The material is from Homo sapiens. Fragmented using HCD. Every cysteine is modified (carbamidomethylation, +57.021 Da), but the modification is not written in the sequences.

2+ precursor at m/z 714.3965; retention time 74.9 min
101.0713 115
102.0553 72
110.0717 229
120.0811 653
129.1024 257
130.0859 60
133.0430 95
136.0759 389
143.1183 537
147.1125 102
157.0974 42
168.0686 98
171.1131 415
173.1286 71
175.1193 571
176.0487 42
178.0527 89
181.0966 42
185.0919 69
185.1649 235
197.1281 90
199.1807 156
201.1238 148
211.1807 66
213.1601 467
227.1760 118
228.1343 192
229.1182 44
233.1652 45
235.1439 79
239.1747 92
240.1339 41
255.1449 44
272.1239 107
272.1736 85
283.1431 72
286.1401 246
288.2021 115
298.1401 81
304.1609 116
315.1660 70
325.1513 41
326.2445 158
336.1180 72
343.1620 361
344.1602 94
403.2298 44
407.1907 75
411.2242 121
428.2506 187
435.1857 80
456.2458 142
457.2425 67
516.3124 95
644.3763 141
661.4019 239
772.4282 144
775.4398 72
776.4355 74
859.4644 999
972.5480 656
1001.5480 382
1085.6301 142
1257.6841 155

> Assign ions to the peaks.
175.1193	y1
304.1609	y2
403.2298	y3
516.3124	y4
644.3763	y5
772.4282	y6
859.4644	y7
972.5480	y8
1085.6301	y9
1257.6841	y11
171.1131	b2
228.1343	b3
343.1620	b4
456.2458	b5
325.1513	b4-H2O
143.1183	a2
315.1660	a4
428.2506	a5
173.1286	int(IS-CO)
185.1649	int(LV-CO)
199.1807	int(II-CO)
201.1238	int(IS)
213.1601	int(LV)
227.1760	int(II)
229.1182	int(DI)
286.1401	int(LGD)
457.2425	int(ISQQ)
101.0713	imm(Q)
102.0553	imm(E)

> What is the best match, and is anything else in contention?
{"GLGDIISQQLVER": "99%"}

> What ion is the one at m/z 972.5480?
At m/z 972.5480 the ion is y8, which denotes the last 8 residues (ISQQLVER), charge 1+.